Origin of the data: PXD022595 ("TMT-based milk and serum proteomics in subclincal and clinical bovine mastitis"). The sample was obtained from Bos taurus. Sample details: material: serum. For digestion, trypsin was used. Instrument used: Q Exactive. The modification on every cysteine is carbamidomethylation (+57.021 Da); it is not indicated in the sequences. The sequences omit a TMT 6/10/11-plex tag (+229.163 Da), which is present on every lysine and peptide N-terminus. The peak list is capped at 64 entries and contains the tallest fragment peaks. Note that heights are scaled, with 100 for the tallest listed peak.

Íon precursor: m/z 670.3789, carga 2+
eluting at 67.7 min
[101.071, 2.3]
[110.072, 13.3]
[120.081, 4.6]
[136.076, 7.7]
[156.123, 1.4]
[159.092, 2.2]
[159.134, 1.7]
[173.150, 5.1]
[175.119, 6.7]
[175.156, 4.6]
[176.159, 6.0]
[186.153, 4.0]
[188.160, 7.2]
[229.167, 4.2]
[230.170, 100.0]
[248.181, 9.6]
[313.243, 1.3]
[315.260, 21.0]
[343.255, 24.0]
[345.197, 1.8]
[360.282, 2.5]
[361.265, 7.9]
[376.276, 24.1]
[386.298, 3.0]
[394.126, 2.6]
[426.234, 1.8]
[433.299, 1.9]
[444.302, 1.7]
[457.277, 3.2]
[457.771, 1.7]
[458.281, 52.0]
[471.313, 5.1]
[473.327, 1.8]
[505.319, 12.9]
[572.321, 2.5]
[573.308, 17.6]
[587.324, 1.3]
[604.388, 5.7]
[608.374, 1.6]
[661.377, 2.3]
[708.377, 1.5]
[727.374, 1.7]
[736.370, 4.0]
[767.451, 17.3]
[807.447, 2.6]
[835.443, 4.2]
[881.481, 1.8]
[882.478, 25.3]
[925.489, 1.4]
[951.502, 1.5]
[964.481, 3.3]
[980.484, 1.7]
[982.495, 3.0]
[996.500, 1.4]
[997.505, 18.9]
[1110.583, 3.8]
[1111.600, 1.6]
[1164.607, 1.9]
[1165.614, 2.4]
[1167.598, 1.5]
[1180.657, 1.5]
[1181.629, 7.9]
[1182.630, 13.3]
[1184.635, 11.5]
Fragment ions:
| m/z | ion |
|---|---|
| 376.276 | y1 |
| 505.319 | y2 |
| 604.388 | y3 |
| 767.451 | y4 |
| 882.478 | y5 |
| 997.505 | y6 |
| 343.255 | b1 |
| 458.281 | b2 |
| 573.308 | b3 |
| 736.370 | b4 |
| 835.443 | b5 |
| 964.481 | b6 |
| 980.484 | y6-17 |
| 315.260 | a1 |
| 708.377 | a4 |
| 807.447 | a5 |
| 661.377 | precursor-18^2 |
| 394.126 | internal N(deam)DY |
| 136.076 | imm. Y |
| 230.170 | whole tag |
Sequence: IN(deam)DYVEK - 0.99
Elemental formula: C55[13C]8H100N10[15N]2O19; Monoisotopic mass: 1338.7437 Da; Mass error: -0.3 ppm; Bond coverage: 6 of 6